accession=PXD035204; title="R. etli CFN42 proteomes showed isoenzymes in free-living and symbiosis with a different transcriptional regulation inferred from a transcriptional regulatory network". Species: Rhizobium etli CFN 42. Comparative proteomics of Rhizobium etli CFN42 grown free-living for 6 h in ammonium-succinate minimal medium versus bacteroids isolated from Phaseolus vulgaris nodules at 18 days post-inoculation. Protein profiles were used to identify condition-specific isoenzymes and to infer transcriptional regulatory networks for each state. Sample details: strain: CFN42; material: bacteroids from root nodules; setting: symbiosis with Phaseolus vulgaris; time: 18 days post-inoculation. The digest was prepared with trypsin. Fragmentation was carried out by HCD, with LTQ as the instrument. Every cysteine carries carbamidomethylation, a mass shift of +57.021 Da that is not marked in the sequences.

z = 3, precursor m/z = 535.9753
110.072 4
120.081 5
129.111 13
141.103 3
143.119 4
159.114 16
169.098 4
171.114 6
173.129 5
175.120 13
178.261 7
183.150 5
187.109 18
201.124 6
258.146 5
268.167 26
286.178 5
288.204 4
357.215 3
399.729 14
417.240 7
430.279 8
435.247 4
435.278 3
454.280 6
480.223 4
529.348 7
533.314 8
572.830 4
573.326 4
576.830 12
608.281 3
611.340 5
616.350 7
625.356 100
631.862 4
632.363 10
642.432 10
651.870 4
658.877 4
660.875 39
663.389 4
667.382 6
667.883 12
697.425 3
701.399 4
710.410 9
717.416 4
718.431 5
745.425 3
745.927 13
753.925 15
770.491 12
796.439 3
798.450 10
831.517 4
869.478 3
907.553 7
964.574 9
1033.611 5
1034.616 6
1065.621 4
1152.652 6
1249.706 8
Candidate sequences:
* VSVAPSTGHQLVAALR	very high, 99%
Molecular formula: C70H120N22O21
Intensity explained: 68%
Bonds covered: 14 of 15
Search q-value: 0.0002
Species: Rhizobium etli
Residues whose order the peaks leave open: none
Ions assigned:
  110.07 imm(H)
  143.12 internal-VA-28
  159.11 a2
  169.10 b2-18
  171.11 internal-VA
  175.12 y1
  187.11 b2
  258.15 internal-SVA
  268.17 b3-18
  286.18 b3
  288.20 y2
  357.22 b4
  430.28 y4
  454.28 y8^2
  480.22 internal-PSTGH
  529.35 y5
  533.31 y10^2
  576.83 y11^2
  608.28 internal-PSTGHQ
  616.35 y12-18^2
  625.36 y12^2
  642.43 y6
  651.87 y13-18^2
  660.88 y13^2
  701.40 y14-18^2
  710.41 y14^2
  753.93 y15^2
  770.49 y7
  907.55 y8
  964.57 y9
  1065.62 y10
  1152.65 y11
  1249.71 y12